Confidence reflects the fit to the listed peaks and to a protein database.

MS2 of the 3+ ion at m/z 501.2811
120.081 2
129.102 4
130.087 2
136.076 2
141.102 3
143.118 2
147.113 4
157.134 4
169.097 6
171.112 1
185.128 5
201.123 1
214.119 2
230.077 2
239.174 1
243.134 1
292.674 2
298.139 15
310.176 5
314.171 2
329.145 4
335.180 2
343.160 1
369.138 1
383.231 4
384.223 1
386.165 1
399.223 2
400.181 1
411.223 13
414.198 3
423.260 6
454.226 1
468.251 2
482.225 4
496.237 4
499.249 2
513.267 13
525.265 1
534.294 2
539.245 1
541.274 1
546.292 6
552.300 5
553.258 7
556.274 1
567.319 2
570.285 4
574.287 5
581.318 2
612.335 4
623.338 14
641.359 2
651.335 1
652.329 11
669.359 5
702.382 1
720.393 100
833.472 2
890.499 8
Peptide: LAVDNVGLPAELYK - 0.99
Modifications: none | Monoisotopic mass: 1500.8188 Da | Intensity explained: 83% | Bond coverage: 11 of 13 | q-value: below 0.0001 | Protein match: Enoyl reductase (ER) domain-containing protein (SMACR_05628, A0A8S8ZIR0) | Organism: Sordaria macrospora | Measured neutral mass: 1500.821 Da | Residues the ladder does not order: L1-A2, V3-D4
Peak annotations: {"y1-H2O": 129.102, "y1-NH3": 130.087, "imm. Y": 136.076, "int. PA-CO": 141.102, "int. AV-CO": 143.118, "y1": 147.113, "a2": 157.134, "int. PA": 169.097, "int. AV": 171.112, "b2": 185.128, "int. NV": 214.119, "int. DN": 230.077, "int. EL": 243.134, "int. PAE": 298.139, "y2": 310.176, "int. AEL": 314.171, "int. VDN": 329.145, "int. NVGL": 384.223, "int. DNVG": 386.165, "b4": 399.223, "int. AVDN": 400.181, "int. LPAE": 411.223, "y3": 423.260, "b5-NH3": 496.237, "b5": 513.267, "y4-H2O": 534.294, "y4": 552.300, "int. PAELY": 574.287, "b6": 612.335, "y5": 623.338, "a7": 641.359, "b7-NH3": 652.329, "b7": 669.359, "y6-H2O": 702.382, "y6": 720.393, "y7": 833.472, "y8": 890.499}

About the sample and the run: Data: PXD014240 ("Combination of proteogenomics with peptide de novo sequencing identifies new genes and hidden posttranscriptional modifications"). Species sampled: Sordaria macrospora. Conditions of this sample: strain: R19027 (wild type); genotype: wild type; genome: PRJNA391581; material: mycelium; time: 7 days; medium: BMM liquid medium; method: trypsin digestion, pH 8. The proteins underwent trypsin digestion.